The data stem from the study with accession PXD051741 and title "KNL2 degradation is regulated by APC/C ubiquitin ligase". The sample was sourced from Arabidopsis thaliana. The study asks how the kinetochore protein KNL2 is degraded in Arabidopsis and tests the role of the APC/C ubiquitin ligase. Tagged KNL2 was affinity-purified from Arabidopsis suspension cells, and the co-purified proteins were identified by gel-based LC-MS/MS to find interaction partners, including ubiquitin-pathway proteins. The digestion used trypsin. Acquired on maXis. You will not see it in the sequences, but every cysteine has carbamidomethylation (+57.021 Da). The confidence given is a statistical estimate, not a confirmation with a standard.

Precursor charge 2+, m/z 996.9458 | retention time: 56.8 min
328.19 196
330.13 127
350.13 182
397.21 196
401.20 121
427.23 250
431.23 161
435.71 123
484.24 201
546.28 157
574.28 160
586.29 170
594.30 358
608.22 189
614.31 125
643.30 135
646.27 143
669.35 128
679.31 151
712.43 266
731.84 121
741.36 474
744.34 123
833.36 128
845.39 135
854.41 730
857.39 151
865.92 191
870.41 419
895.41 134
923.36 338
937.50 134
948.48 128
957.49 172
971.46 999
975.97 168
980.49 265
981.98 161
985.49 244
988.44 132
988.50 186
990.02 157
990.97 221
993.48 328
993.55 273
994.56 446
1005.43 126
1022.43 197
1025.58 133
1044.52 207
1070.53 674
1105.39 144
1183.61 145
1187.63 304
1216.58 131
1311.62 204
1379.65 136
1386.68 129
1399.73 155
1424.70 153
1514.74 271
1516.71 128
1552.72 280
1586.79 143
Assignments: 431.23 y3+ +QQR | 594.30 y4+ +Y | 741.36 y5+ +F | 870.41 y6+ +E | 971.46 y7+ +T | 1070.53 y8+ +V | 1183.61 y9+ +L | 350.13 b3+ +YDA | 608.22 b5+ +EE | 923.36 b8+ +DSL | 1022.43 b9+ +V | 330.13 internal-AEE
Proposed sequence: YDAEEDSLVTEFYQQR (0.99)
Modified residues: none; Molecular formula: C87H125N21O33; Share of listed intensity explained: 30%; Backbone bonds with an ion: 9 of 15; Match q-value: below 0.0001; Measured neutral mass: 1991.877 Da